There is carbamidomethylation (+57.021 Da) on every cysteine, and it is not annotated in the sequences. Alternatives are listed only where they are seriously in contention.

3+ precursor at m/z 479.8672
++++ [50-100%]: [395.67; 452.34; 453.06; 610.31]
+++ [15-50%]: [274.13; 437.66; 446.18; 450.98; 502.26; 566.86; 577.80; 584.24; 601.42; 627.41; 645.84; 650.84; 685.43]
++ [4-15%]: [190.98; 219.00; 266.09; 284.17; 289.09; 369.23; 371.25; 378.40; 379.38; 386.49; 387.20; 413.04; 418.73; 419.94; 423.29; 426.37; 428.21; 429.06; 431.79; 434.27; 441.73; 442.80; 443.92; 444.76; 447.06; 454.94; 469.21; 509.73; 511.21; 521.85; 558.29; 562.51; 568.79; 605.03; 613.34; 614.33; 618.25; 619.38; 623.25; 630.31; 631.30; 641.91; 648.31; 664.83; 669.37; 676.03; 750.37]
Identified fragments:
* 284.17 = y2
* 371.25 = y3
* 502.26 = y4
* 630.31 = y5
* 395.67 = y6²⁺
* 453.06 = y7²⁺
* 509.73 = y8²⁺
* 566.86 = y9²⁺
* 610.31 = y10²⁺
* 645.84 = y11²⁺
* 219.00 = b2
* 648.31 = b6
* 577.80 = b10²⁺
* 568.79 = b10-H2O²⁺
* 631.30 = y5 iso1
Putative IDs:
- M[Oxidation]ASNLDCQMSHK, probability 99%
Elemental formula: C55H92N18O21S3; Calculated monoisotopic mass: 1436.5847 Da; Mass error: -3.4 ppm; Share of listed intensity explained: 42%; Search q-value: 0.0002; Observed mass: 1436.580 Da; Order taken from the database: H11-K12

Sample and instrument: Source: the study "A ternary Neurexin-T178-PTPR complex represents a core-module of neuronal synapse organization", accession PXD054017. The study covers Mus musculus and Rattus norvegicus. Sample conditions: material: brain membrane fraction; treatment: affinity purification with anti-NRX1A; method: Orbitrap Elite, CID top10. The digestion used trypsin. Tandem mass spectra were obtained by CID. Fragment tolerance: 0.5 m/z.